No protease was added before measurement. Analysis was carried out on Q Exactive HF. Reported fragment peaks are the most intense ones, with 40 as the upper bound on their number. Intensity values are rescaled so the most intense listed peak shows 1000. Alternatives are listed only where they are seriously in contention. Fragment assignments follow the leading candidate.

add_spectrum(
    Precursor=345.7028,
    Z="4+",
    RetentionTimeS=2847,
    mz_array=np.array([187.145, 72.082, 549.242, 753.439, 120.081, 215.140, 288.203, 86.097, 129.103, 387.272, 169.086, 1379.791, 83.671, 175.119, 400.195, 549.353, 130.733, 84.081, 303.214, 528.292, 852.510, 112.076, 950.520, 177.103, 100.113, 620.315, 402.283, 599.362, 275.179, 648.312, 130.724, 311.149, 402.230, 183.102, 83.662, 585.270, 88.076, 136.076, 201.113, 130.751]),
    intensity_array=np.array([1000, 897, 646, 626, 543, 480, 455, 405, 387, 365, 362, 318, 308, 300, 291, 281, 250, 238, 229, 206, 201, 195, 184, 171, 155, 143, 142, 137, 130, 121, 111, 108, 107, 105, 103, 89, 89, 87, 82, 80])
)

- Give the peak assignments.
  175.119: y1 +R
303.214: y2 +K
402.283: y3 +V
549.353: y4 +F
275.179: y4^2+
753.439: y6 +GF
852.510: y7 +V
400.195: b4
528.292: b5 +K
1379.791: prec
72.082: Imm-V
84.081: Imm-K-NH3
120.081: Imm-F

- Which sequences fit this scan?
  GRADKVGFFVKR
Confidence: near certain, 99%
Not ruled out: none